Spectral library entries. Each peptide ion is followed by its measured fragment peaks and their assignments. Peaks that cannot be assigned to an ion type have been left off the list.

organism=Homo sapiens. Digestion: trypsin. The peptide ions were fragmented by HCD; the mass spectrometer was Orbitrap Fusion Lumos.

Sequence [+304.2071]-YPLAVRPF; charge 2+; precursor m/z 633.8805
799.4820, int 100 <y7>
468.2781, int 76 <b1>
502.8146, int 59 <b6^2>
263.1390, int 41 <y2>
749.4518, int 37 <b4>
440.2832, int 26 <a1>
678.4152, int 24 <b3>
987.5944, int 15 <b6-17>
402.2137, int 14 <y3-17>
848.5175, int 14 <b5>
305.2144, int 13 <whole tag>
282.1812, int 11 <int PLA>
537.3503, int 10 <int PLAVR>
381.2498, int 7 <int PLAV>
589.3461, int 7 <y5>
782.4555, int 6 <y7-17>
551.3413, int 5 <b7^2>
419.2404, int 5 <y3>
518.3092, int 4 <y4>
702.4301, int 4 <y6>
112.0870, int 3 <Imm-R-17>
Confidence in the match: confident